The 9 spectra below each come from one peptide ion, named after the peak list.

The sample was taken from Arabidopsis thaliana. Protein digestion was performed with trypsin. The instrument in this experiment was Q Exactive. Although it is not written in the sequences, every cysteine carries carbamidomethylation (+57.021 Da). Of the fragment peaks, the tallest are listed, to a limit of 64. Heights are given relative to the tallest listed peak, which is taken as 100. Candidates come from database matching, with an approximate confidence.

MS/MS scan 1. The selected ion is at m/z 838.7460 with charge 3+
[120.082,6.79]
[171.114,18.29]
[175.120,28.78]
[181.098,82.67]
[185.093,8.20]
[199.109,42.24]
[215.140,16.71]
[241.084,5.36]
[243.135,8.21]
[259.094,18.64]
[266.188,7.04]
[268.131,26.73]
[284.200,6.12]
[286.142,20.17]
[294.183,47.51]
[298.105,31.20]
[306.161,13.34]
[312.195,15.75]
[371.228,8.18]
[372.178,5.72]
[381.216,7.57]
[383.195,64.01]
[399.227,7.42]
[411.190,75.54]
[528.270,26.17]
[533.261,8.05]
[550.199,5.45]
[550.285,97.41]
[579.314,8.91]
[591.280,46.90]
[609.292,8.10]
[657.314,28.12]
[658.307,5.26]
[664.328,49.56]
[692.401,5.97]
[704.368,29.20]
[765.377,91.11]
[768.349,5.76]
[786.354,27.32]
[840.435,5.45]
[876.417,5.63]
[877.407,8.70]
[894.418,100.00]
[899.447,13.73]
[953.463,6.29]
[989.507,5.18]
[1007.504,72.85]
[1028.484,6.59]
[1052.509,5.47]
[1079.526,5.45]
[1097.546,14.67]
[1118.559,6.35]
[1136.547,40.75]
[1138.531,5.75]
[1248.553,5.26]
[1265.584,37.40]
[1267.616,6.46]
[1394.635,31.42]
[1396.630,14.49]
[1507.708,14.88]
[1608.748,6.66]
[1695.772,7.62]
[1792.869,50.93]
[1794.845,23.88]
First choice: (pyro)-QADLPTIPSTLEEELETNPFMR - 0.99
Annotation:
y7	894.418
y4	550.285
y6	765.377
internal PT-H2O	181.098
b4	411.190
b10	1007.504
y6^2+	383.195
y15	1792.869
y5	664.328
internal LPT-H2O	294.183
b6-H2O	591.280
internal PT	199.109
y9	1136.547
y10	1265.584
y11	1394.635
b3	298.105
b7-H2O	704.368
y1	175.120
internal PSTLEE	657.314
internal PST-H2O	268.131
internal PSTLE	528.270
internal PST	286.142
internal EE	259.094
internal PT-CO	171.114
internal TI	215.140
internal LPT	312.195
b14	1507.708
y2	306.161
internal LE	243.135
internal PS	185.093
b6	609.292
y4-NH3	533.261
internal TIPS	399.227
immonium F	120.082
y13	1608.748
y16^2+	953.463
internal LEE	372.178
y7-H2O	876.417
y18^2+	1052.509
internal EE-H2O	241.084
y10-NH3	1248.553
b10-H2O	989.507

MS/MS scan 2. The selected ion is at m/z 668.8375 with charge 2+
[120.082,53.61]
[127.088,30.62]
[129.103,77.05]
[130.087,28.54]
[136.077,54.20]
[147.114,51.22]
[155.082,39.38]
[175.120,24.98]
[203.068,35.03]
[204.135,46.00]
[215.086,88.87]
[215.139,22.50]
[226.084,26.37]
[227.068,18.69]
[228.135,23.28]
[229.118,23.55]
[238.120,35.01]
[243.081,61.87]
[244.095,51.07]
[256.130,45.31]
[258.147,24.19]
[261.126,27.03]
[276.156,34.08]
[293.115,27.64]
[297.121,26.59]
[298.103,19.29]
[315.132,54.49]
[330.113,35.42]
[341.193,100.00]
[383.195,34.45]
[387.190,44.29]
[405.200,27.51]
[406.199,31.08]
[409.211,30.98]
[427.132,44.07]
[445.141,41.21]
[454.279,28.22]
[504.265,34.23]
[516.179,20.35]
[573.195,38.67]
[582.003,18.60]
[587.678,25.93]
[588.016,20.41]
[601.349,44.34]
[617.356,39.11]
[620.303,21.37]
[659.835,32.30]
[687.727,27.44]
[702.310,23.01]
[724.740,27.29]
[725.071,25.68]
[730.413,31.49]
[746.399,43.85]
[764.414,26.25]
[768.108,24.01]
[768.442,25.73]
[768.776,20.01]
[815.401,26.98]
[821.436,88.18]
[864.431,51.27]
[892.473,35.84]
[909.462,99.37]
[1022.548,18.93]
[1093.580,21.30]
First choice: QDAIYELVEEK - 0.99
Annotation:
y7	909.462
y1-H2O	129.103
b3	315.132
immonium Y	136.077
y1	147.114
b2	244.095
y3-H2O	387.190
y6	746.399
y5	617.356
y4	504.265
y2	276.156
precursor-H2O^2+	659.835
internal IYE	406.199
y1-NH3	130.087
y3	405.200
b7-H2O	815.401
b3-H2O	297.121
b2-H2O	226.084
y2-H2O	258.147
b6-H2O	702.310
y9	1093.580
b3-NH3	298.103
y8	1022.548
b2-NH3	227.068

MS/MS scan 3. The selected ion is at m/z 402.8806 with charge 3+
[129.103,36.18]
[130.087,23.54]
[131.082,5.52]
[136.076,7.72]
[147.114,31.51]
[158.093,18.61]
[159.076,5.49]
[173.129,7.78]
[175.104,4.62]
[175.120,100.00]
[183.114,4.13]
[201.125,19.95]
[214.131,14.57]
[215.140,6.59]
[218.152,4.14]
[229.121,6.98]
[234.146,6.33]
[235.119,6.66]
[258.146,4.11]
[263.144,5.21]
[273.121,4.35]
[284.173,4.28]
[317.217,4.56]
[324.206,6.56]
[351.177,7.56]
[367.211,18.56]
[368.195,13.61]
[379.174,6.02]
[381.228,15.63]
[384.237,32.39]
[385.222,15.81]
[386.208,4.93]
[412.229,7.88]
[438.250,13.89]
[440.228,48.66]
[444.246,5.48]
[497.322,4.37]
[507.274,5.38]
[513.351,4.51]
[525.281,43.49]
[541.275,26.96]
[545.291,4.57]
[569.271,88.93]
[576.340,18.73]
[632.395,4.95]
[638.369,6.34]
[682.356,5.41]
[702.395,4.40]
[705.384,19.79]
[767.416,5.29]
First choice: RGPEEISGPHK - 0.99
Annotation:
b5	569.271
b4	440.228
y5	525.281
y1-H2O	129.103
y1	147.114
a5	541.275
y1-NH3	130.087
internal IS	201.125
y3	381.228
b2	214.131
y4	438.250
internal IS-CO	173.129
internal PH	235.119
y6	638.369
internal SGPH	379.174
b6	682.356
y5-H2O	507.274
y7	767.416
y5^2+	263.144
y2	284.173
internal IS-H2O	183.114
internal ISG	258.146

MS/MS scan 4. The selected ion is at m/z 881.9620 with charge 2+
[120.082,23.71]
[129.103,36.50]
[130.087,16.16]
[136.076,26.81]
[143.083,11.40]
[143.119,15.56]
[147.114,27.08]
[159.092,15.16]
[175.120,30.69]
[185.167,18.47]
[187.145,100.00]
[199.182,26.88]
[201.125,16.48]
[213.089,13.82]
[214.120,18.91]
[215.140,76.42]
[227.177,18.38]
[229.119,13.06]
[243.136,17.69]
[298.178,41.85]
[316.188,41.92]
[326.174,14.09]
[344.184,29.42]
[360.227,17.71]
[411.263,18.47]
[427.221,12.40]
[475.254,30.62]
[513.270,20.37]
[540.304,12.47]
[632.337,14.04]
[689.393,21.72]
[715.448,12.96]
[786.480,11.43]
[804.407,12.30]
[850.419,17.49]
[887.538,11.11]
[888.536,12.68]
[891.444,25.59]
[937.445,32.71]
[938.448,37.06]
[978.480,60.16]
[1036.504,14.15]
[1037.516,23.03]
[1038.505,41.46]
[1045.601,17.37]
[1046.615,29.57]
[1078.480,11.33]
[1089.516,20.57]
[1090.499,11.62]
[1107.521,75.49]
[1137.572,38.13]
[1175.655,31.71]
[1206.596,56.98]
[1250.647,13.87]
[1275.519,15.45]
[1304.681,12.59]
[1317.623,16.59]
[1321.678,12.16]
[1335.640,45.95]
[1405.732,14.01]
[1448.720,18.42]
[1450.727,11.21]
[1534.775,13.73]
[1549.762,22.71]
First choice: AAAVEAIVTSSDSSLVDK - 0.99
Annotation:
y10	1038.505
y11	1137.572
y9 13C	938.448
y1-H2O	129.103
y9	937.445
y3-NH3	344.184
y1	147.114
b6	513.270
b3	214.120
y8	850.419
y1-NH3	130.087
y12	1250.647
y13-NH3	1304.681
y13	1321.678
b2	143.083
y14	1450.727
Probable co-eluting peptide: TITLEVQSSDTIDNVK, charge 2, m/z 881.96; its peaks: b2 215.140, b3 316.188, y3 360.227, y4 475.254, y8 891.444, y9 978.480

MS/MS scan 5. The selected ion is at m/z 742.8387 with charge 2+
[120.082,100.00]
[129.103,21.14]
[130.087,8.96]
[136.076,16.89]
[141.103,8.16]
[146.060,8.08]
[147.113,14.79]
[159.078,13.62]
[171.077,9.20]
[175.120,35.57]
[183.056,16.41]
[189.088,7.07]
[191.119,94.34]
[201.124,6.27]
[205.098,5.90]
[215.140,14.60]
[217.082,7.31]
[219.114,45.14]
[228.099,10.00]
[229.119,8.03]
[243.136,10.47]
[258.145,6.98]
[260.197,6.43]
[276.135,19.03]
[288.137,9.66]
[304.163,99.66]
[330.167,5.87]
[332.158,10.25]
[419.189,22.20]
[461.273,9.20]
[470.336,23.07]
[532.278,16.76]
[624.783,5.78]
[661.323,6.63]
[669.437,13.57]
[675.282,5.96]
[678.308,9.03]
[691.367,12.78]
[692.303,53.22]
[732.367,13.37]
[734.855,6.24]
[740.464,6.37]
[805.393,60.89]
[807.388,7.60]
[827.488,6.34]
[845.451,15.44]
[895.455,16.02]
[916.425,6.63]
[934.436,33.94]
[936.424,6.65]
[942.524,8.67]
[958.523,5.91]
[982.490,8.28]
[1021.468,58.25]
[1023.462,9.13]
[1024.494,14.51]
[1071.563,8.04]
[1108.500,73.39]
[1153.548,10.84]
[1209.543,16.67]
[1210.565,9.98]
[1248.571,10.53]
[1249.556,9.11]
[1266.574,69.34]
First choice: AFGTSSELCIDER - 0.99
Annotation:
immonium F	120.082
y2	304.163
a2	191.119
y9	1108.500
y11	1266.574
y6	805.393
y8	1021.468
y5	692.303
b2	219.114
y1	175.120
y7	934.436
y3	419.189
b3	276.135
y4	532.278
y10	1209.543
internal EL-CO	215.140
internal GT	159.078
y11-H2O	1248.571
internal EL	243.136
internal TS-H2O	171.077
y11-NH3	1249.556
internal ID	229.119
internal SE	217.082
internal TS	189.088
y7-H2O	916.425
internal ID-CO	201.124
y5-NH3	675.282
internal FG	205.098
internal SEL	330.167
y11-H2O^2+	624.783

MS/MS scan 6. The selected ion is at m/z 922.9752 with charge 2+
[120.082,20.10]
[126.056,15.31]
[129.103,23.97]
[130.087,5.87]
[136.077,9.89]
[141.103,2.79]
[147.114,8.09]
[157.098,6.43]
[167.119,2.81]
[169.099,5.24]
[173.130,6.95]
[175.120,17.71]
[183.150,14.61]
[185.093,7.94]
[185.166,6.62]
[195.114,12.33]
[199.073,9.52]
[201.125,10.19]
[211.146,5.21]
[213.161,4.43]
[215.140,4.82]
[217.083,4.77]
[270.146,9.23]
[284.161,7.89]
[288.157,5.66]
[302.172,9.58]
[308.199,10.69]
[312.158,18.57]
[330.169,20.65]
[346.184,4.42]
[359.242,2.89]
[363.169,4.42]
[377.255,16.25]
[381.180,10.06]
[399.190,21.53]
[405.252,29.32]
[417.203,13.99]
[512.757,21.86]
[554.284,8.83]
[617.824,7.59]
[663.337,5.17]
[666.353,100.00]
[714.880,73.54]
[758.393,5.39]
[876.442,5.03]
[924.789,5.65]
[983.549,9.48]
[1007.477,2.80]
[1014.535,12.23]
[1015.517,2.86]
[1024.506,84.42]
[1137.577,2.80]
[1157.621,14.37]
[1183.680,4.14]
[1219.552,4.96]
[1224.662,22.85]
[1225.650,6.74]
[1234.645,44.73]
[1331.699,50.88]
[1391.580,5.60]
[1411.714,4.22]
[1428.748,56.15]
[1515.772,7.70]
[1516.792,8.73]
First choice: (ac)-SSLSPPPIPMELHAGNR - 0.99
Annotation:
y12^2+	666.353
y9	1024.506
y13^2+	714.880
y13	1428.748
y12	1331.699
y11	1234.645
internal PPPI	405.252
y9^2+	512.757
b4-H2O	399.190
b3	330.169
b3-H2O	312.158
y1	175.120
internal PI-CO	183.150
b4	417.203
internal PP	195.114
internal PPI	308.199
internal SL	201.125
a3	302.172
b2-H2O	199.073
internal SLS-H2O	270.146
y5	554.284
internal SP	185.093
y14	1515.772
y11^2+	617.824
internal SL-CO	173.130
internal SP-CO	157.098
internal SLS	288.157
y14^2+	758.393
internal PI	211.146
b2	217.083
y3	346.184
y13-NH3	1411.714
internal PP-CO	167.119
y9-NH3	1007.477
y10	1137.577

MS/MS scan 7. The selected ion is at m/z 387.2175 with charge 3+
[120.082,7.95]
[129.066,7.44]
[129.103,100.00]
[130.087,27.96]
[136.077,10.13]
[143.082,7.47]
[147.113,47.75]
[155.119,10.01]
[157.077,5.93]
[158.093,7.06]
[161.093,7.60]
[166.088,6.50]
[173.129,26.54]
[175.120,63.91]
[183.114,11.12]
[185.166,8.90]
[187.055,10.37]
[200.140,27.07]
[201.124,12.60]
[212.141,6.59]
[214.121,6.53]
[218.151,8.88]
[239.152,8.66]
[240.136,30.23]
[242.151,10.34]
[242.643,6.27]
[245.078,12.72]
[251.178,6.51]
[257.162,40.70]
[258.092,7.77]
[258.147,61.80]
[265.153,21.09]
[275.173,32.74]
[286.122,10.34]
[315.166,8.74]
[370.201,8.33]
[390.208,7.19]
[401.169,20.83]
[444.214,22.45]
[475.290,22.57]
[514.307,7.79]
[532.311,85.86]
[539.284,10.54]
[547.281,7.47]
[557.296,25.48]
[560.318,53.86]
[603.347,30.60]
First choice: AKDELAGSIQK - 0.99
Annotation:
y1-H2O	129.103
y5	532.311
y2-NH3	258.147
y1	147.113
y2-H2O	257.162
y2	275.173
y6	603.347
y1-NH3	130.087
b2	200.140
internal SI-CO	173.129
b5	557.296
y4	475.290
b4	444.214
internal DE	245.078
internal SI	201.124
b2-NH3	183.114
b5-H2O	539.284
internal IQ	242.151
b3	315.166
y5-H2O	514.307
internal AG	129.066

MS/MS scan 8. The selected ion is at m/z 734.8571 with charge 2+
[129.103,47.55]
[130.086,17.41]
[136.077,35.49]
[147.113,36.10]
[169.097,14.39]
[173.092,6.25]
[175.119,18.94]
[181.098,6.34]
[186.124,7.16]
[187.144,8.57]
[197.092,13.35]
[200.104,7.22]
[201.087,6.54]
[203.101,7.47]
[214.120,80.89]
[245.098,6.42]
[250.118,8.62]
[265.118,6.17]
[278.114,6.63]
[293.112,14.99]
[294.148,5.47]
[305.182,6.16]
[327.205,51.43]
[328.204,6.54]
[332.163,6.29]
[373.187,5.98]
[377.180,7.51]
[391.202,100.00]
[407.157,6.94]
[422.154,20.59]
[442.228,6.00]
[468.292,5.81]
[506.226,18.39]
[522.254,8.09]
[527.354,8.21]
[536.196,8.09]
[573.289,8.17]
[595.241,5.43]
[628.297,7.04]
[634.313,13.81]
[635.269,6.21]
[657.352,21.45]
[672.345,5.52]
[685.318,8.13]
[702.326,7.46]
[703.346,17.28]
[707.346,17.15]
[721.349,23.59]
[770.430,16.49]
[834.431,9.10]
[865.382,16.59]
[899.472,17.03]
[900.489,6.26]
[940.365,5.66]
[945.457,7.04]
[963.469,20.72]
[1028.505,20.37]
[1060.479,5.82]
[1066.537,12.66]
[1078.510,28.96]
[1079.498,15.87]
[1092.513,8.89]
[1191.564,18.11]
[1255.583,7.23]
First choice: VNYEEISKDPM(ox)K - 0.99
Annotation:
y3	391.202
b2	214.120
y3-CH4SO	327.205
y1-H2O	129.103
y1	147.113
immonium Y	136.077
b9	1078.510
y6	721.349
y6-CH4SO	657.352
b8	963.469
internal YEE	422.154
b4	506.226
y1-NH3	130.086
y6-H2O	703.346
internal YE	293.112
y5	634.313
b2-NH3	197.092
y7	834.431
y9	1092.513
internal NY-CO	250.118
y11^2+	685.318
internal NYEE	536.196
b3	377.180
y10	1255.583
a2	186.124
y10^2+	628.297
b8-H2O	945.457
internal NYE	407.157
internal NY	278.114
b5	635.269
internal YE-CO	265.118
y4-CH4SO	442.228
y3-H2O	373.187
b9-H2O	1060.479
y2	294.148

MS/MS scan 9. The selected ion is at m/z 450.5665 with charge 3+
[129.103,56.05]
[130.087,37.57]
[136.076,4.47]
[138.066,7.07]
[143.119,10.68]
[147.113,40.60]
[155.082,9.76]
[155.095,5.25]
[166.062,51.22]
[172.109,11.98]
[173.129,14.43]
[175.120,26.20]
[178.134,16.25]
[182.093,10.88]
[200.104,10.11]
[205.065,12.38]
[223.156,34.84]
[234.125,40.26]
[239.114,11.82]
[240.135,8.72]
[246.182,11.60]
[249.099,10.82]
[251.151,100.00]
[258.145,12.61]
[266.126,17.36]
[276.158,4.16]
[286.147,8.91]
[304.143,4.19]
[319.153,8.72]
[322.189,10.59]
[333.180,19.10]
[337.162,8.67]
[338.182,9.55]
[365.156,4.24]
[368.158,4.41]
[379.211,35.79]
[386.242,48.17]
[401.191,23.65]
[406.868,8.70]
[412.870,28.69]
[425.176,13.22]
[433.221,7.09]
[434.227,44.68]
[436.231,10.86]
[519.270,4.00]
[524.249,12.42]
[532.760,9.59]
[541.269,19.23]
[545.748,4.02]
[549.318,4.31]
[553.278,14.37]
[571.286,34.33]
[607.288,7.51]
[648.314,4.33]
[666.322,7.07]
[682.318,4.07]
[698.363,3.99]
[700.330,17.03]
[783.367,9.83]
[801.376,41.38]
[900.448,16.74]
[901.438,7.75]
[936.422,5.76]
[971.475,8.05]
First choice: LHQAVTEHTGEK - 0.99
Annotation:
b2	251.151
y1-H2O	129.103
y4	434.227
y7	801.376
y1	147.113
y1-NH3	130.087
b3	379.211
a2	223.156
y5	571.286
y11^3+	412.870
y7^2+	401.191
y10-H2O^2+	541.269
y3	333.180
internal HQ	266.126
y6	700.330
y8	900.448
y5-H2O	553.278
y2-H2O	258.145
internal QA-CO	172.109
internal HT	239.114
internal HQAV	436.231
internal QA	200.104
y7-H2O	783.367
y5^2+	286.147
internal HQA	337.162
y9	971.475
b4-NH3	433.221
internal TEH	368.158
b5	549.318
y2	276.158
y6-H2O	682.318